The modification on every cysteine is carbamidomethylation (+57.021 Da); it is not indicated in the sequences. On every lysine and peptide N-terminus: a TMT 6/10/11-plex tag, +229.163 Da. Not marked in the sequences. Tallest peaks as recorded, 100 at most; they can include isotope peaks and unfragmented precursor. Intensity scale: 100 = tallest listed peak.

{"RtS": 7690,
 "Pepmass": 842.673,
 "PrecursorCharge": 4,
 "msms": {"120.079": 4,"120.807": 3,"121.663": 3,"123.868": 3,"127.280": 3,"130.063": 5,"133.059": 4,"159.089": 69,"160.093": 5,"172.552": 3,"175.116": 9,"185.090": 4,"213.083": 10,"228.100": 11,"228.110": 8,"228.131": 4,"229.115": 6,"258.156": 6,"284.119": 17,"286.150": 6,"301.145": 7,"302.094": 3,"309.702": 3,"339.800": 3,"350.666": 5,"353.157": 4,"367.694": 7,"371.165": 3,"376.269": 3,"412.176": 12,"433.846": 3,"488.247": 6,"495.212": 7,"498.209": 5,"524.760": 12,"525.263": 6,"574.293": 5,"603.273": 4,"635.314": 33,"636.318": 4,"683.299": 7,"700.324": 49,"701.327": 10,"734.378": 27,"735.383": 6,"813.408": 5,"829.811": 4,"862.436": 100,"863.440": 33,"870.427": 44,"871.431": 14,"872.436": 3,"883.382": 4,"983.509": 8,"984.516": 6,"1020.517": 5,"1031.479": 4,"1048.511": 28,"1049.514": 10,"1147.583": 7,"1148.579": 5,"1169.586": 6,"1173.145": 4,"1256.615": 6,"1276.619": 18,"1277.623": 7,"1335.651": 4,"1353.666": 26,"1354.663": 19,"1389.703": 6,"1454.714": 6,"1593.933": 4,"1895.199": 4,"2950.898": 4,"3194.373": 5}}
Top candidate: EEFVQWVELLPDAQTPSWLGLPNNAER (firm)
PTMs: only the fixed ones
Matched intensity: 84%
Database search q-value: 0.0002
Organism: Mus musculus
Residues whose order the peaks leave open: E1-E2, L10-Q14, N23-E26
Identified fragments: 120.08 (imm. F); 159.09 (imm. W); 160.09 (imm. W+i); 175.12 (y1); 185.09 (internal PS); 213.08 (internal PD); 228.13 (internal VQ); 229.12 (internal VE); 258.16 (internal WV-28); 284.12 (internal PDA); 286.15 (internal WV); 301.15 (internal AQT); 350.67 (y6(2+)); 353.16 (internal PSW-18); 371.17 (internal PSW); 412.18 (internal PDAQ); 488.25 (b2); 603.27 (y5); 635.31 (b3); 636.32 (b3+i); 683.30 (y6-17); 700.32 (y6); 701.33 (y6+i); 734.38 (b4); 735.38 (b4+i); 813.41 (y7); 862.44 (b5); 863.44 (b5+i); 870.43 (y8); 871.43 (y8+i); 872.44 (y8+2i); 983.51 (y9); 984.52 (y9+i); 1020.52 (a6); 1031.48 (b6-17); 1048.51 (b6); 1049.51 (b6+i); 1147.58 (b7); 1148.58 (b7+i); 1169.59 (y10); 1256.62 (y11); 1276.62 (b8); 1277.62 (b8+i); 1335.65 (y12-18); 1353.67 (y12); 1354.66 (y12+i); 1389.70 (b9); 1454.71 (y13)

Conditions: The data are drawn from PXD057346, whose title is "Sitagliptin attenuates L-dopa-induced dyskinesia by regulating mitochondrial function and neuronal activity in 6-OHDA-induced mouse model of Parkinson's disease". Source species: Mus musculus. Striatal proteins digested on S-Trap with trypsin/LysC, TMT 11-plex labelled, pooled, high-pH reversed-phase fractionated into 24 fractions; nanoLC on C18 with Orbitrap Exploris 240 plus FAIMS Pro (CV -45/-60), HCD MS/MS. Sample conditions: run type: fraction series; material: striatum; mixed conditions: vehicle + L-dopa and sitagliptin + L-dopa; fraction: fraction 09. The digesting enzyme was trypsin. Acquisition details: instrument Orbitrap Exploris 240, fragmentation HCD.